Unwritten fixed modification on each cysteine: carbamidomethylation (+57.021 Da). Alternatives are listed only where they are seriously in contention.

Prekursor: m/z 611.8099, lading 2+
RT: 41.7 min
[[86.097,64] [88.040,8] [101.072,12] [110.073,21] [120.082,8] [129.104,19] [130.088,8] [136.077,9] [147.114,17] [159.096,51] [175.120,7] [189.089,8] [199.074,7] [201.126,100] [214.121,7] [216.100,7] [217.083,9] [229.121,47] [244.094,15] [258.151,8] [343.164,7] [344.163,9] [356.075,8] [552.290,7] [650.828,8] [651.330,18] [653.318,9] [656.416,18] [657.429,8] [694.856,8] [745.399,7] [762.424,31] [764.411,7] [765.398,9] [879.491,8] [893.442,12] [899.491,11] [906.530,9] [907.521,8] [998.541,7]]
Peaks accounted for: {"86.097": "imm(L/I)", "88.040": "a(1)", "101.072": "imm(Q)", "120.082": "imm(F)", "129.104": "y(1)-18", "130.088": "y(1)-17", "147.114": "y(1)", "189.089": "a(2)", "199.074": "b(2)-18", "217.083": "b(2)", "893.442": "y(7)"}
Putative peptide: DTLNEDLFQK [weak, 55%]
Precursor neutral mass: 1221.605 Da

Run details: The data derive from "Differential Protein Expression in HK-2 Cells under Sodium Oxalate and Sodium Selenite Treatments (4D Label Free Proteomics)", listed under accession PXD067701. Source species: Homo sapiens. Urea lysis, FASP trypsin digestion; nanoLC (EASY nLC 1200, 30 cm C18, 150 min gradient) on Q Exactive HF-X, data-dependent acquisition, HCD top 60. Recorded for this sample: strain: HK-2; material: cells. Proteolysis was carried out with trypsin. Fragment ions were generated by HCD.